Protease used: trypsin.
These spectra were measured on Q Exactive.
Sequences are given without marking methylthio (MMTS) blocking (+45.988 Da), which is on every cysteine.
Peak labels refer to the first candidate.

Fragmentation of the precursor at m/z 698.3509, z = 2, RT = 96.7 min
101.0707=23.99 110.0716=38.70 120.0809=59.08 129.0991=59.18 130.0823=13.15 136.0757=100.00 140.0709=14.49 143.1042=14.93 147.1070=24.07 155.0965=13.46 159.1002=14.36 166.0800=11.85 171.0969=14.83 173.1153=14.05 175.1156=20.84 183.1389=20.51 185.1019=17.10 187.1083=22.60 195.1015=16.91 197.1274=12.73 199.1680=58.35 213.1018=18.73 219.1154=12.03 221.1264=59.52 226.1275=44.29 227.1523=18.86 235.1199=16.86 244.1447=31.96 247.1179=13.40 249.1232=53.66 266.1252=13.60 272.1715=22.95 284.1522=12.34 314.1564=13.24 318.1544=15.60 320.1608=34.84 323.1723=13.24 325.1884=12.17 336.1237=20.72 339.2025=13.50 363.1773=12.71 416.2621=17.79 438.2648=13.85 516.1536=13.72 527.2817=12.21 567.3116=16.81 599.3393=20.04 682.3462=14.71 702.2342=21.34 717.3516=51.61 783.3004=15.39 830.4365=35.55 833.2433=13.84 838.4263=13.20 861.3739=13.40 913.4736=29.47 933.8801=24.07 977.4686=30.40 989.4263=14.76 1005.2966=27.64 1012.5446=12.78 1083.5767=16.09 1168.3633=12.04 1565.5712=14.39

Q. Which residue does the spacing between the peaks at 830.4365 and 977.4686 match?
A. Difference 147.0321, in line with methionine (M) with oxidation (residue mass 147.0354).

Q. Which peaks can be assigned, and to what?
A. 101.0707 is Q immonium, 120.0809 is F immonium, 175.1156 is y1, 221.1264 is a2, 249.1232 is b2, 320.1608 is b3, 416.2621 is y3, 717.3516 is y6, 830.4365 is y7, 913.4736 is y8-CH4SO, 977.4686 is y8, 1012.5446 is y9-CH4SO, 1083.5767 is y10-CH4SO

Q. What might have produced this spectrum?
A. TFAVM[+15.9949]IGEDIQR
Confidence: 0.99
Competing matches: nothing close

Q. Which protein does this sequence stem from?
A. Aspartate ammonia-lyase (aspA, A0A5T2CP69), residues 203 to 214.

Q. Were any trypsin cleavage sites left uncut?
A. There are none.